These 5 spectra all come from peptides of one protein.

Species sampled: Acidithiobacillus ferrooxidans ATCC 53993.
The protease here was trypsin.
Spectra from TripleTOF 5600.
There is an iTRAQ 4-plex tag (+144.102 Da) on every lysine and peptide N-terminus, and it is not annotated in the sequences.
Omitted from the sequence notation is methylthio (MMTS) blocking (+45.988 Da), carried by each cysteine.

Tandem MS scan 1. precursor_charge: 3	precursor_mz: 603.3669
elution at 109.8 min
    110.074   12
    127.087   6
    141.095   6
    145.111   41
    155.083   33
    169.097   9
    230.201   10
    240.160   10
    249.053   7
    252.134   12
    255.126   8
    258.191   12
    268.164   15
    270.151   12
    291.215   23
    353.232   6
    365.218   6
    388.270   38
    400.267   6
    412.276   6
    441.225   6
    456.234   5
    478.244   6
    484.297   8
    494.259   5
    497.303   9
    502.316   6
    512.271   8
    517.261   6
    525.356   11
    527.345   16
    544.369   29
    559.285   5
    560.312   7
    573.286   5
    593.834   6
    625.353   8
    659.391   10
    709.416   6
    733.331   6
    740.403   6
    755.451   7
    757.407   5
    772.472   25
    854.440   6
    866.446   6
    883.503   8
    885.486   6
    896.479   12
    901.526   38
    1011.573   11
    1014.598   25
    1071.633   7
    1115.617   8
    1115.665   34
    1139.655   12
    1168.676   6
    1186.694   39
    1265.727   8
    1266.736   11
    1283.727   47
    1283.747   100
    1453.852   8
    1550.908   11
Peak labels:
y_1 +K: 291.215
y_2 +P: 388.270
y_3 +R: 544.369
y_4 +D: 659.391
y_5 +L: 772.472
y_6 +E: 901.526
y_7 +L: 1014.598
y_8 +T: 1115.665
y_9 +A: 1186.694
y_10 +P: 1283.747
y_12 +GI: 1453.852
y_13 +P: 1550.908
b_1 +I: 258.191
b_4 +PGI: 525.356
y_3-NH3: 527.345
y_5-NH3: 755.451
y_6-H2O: 883.503
y_9-H2O: 1168.676
y_10-H2O: 1265.727
y_10-NH3: 1266.736
a_1: 230.201
int. PG-CO: 127.087
int. PG: 155.083
int. PA: 169.097
int. PGI: 268.164
int. PGIP: 365.218
int. PATLE: 512.271
int. PATLEL: 625.353
intact tag: 145.111
Rank 1: IPGIPATLELDRPK
Confidence: 99%

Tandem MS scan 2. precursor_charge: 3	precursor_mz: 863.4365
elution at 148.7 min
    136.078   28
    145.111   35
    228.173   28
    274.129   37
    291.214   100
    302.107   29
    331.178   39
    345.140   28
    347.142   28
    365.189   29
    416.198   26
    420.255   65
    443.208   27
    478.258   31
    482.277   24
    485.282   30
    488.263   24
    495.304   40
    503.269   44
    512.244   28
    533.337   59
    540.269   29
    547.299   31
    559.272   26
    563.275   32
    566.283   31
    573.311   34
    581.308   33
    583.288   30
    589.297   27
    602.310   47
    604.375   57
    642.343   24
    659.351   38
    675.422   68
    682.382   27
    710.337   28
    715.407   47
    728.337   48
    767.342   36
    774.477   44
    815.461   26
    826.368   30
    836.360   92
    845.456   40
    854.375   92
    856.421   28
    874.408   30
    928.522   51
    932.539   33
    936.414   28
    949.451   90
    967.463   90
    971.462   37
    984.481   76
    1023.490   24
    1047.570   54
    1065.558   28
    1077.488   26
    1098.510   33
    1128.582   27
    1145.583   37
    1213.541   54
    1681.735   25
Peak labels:
y_1 +K: 291.214
y_2 +E: 420.255
y_3 +L: 533.337
y_4 +A: 604.375
y_5 +A: 675.422
y_6 +V: 774.477
y_8 +SA: 932.539
y_9 +D: 1047.570
b_4: 710.337
b_5 +G: 767.342
b_6 +S: 854.375
b_7 +L: 967.463
b_8 +M: 1098.510
b_9 +D: 1213.541
b_3-H2O: 563.275
b_6-H2O: 836.360
b_7-H2O: 949.451
int. DTGA: 345.140
Y immonium: 136.078
Rank 1: WYSEGSLMDTGAVDSAVAALEK
Confidence: 99%

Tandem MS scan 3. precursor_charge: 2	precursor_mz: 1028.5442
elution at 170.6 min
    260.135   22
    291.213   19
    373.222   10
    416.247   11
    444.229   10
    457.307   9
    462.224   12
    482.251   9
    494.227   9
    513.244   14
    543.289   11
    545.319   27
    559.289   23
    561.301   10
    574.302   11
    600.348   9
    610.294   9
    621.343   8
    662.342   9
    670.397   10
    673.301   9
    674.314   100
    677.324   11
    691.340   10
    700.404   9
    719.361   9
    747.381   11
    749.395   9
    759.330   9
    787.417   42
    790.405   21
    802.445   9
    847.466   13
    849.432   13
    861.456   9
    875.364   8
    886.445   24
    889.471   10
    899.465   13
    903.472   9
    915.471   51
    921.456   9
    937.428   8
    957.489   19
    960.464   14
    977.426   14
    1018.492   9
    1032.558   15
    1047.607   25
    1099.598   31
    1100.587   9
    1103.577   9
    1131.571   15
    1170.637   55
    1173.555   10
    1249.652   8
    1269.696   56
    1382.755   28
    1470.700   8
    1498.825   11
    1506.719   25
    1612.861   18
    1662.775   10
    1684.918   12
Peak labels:
y_4: 545.319
y_6 +SD: 747.381
y_8 +PA: 915.471
y_10 +AL: 1099.598
y_11 +A: 1170.637
y_12 +V: 1269.696
y_13 +I: 1382.755
y_14++ +D: 749.395
y_15 +D: 1612.861
b_1 +D: 260.135
b_2 +I: 373.222
b_4 +AD: 559.289
b_5 +D: 674.314
b_8 +IVA: 957.489
Rank 1: DIADDIVAALPASDWIAR
Confidence: 99%

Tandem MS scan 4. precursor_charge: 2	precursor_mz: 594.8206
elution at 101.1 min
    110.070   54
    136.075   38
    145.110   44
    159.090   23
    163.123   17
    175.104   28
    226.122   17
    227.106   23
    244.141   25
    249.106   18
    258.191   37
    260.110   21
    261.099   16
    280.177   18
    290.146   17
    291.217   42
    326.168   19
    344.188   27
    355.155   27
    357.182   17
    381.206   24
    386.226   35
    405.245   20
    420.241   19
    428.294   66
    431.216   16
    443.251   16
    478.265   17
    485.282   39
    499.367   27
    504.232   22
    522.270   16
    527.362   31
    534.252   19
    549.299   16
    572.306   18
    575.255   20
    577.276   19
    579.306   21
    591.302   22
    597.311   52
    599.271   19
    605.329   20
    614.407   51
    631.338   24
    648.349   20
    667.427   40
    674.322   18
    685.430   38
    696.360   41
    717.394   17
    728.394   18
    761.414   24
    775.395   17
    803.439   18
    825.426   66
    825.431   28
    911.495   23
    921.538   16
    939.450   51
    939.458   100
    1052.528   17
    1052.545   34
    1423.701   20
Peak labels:
b_1 +L: 258.191
b_3 +LG: 428.294
b_4 +V: 527.362
b_6 +SA: 685.430
b_6-H2O: 667.427
a_4: 499.367
Rank 1: LLGVSAPEQM
Confidence: 99%

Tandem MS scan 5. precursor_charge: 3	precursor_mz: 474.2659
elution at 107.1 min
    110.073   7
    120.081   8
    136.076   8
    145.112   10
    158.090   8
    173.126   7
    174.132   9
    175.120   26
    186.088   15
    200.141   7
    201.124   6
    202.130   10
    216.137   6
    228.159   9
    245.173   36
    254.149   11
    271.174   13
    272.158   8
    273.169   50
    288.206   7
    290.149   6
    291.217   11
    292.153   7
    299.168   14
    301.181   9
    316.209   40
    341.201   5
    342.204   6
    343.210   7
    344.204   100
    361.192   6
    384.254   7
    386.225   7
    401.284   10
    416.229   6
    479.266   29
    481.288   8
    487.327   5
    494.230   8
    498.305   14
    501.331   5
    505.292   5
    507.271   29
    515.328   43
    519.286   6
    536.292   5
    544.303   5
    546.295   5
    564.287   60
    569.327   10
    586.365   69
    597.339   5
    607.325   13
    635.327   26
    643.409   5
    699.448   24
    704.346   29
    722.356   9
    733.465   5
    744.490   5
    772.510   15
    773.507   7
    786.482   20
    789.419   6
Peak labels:
y_1 +R: 175.120
y_2 +L: 288.206
y_3 +I: 401.284
y_4 +N: 515.328
y_5 +A: 586.365
y_6 +L: 699.448
y_7 +S: 786.482
b_1 +G: 202.130
b_2 +A: 273.169
b_3 +A: 344.204
b_4 +Y: 507.271
b_5 +G: 564.287
b_6 +A: 635.327
b_7 +S: 722.356
y_1-NH3: 158.090
y_2-NH3: 271.174
y_3-NH3: 384.254
y_4-NH3: 498.305
b_7-H2O: 704.346
a_2: 245.173
a_3: 316.209
a_5: 536.292
int. AN: 186.088
int. SL: 201.124
int. ASL-H2O: 254.149
int. ASL: 272.158
int. LAN: 299.168
Y immonium: 136.076
Rank 1: GAAYGASLANILR
Confidence: 99%

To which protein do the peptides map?
Arginine--tRNA ligase (argS, B5EL87).

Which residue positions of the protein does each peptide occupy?
IPGIPATLELDRPK (22-35), DIADDIVAALPASDWIAR (60-77), GAAYGASLANILR (140-152), WYSEGSLMDTGAVDSAVAALEK (282-303), LLGVSAPEQM (570-579).

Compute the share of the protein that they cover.
13% coverage, from 77 of 579 residues.